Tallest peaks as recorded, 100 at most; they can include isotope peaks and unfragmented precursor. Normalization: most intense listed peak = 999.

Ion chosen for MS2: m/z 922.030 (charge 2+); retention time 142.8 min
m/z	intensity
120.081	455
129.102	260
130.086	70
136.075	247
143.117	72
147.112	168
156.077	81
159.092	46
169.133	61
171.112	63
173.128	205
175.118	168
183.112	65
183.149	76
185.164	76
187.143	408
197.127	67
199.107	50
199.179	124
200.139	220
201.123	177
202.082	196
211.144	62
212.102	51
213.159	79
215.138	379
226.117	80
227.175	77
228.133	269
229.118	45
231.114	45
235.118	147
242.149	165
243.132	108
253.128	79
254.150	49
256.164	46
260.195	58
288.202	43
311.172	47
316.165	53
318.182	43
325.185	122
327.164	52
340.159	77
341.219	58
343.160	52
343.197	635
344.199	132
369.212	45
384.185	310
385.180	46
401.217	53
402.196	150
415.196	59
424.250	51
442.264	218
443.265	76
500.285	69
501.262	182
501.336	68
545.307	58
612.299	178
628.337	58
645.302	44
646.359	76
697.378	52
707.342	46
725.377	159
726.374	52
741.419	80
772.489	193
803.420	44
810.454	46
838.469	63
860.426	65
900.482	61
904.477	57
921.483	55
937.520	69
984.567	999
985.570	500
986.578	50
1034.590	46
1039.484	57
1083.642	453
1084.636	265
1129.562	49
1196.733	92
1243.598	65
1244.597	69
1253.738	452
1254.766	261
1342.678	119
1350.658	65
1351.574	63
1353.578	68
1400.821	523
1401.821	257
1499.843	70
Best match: TLQVFGIVPDGTLQLLK picked at isotope +1 [90%]
Mods: none
Monoisotopic mass: 1841.0662 Da
Intensity explained: 63%
Explained peaks: 147.112 [y1], 260.195 [y2], 501.336 [y4], 772.489 [y7], 984.567 [y9], 1083.642 [y10], 1196.733 [y11], 1253.738 [y12], 1400.821 [y13], 215.138 [b2], 343.197 [b3], 442.264 [b4], 646.359 [b6], 129.102 [y1-18], 130.086 [y1-17], 197.127 [b2-18], 325.185 [b3-18], 424.250 [b4-18], 628.337 [b6-18], 741.419 [b7-18], 187.143 [a2], 143.117 [internal GI-28], 171.112 [internal GI], 185.164 [internal IV-28], 199.179 [internal LL-28], 200.139 [internal QV-28], 213.159 [internal IV], 227.175 [internal LL], 228.133 [internal QV], 242.149 [internal LQ], 318.182 [internal FGI], 341.219 [internal LQV], 612.299 [internal PDGTLQ], 120.081 [imm(F)], 344.199 [b3+i], 443.265 [b4+i], 985.570 [y9+i], 986.578 [y9+2i], 1084.636 [y10+i], 1401.821 [y13+i]

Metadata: The material is from Homo sapiens. Conditions of this sample: run type: fraction series; strain: HEK293; material: cells; dose: 1 mg peptide; fraction: 03. Digested with trypsin. Fragmentation | HCD.